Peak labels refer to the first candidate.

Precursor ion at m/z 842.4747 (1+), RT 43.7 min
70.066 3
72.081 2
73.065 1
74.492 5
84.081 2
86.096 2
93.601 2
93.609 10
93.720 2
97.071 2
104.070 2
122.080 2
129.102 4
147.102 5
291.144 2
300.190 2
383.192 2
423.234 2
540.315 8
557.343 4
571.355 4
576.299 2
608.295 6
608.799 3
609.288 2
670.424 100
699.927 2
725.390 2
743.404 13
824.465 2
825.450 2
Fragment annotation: y5 at 557.343 | y6 +I at 670.424 | b4 at 383.192 | b7 +VSR at 725.390 | y5-NH3 at 540.315 | prec-H2O at 824.465 | prec-NH3 at 825.450 | imm(P) at 70.066 | imm(V) at 72.081 | imm(L/I) at 86.096
Interpretation: GDIPVSRV [98%]
Modifications: none
Elemental formula: C36H63N11O12
Calculated monoisotopic mass: 841.4658 Da
Precursor mass error: +2.0 ppm
Protein's organism: Homo sapiens
Neutral mass: 841.467 Da

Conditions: This one is from Homo sapiens. The sample: strain: HMy2.C1R transfected with HLA-B*40:02; material: B lymphoblastoid cells; extract: HLA class I-bound peptides (W6/32 immunoaffinity, acid elution). Measurement was carried out with no protease digestion. Run on Q Exactive, fragmented with HCD.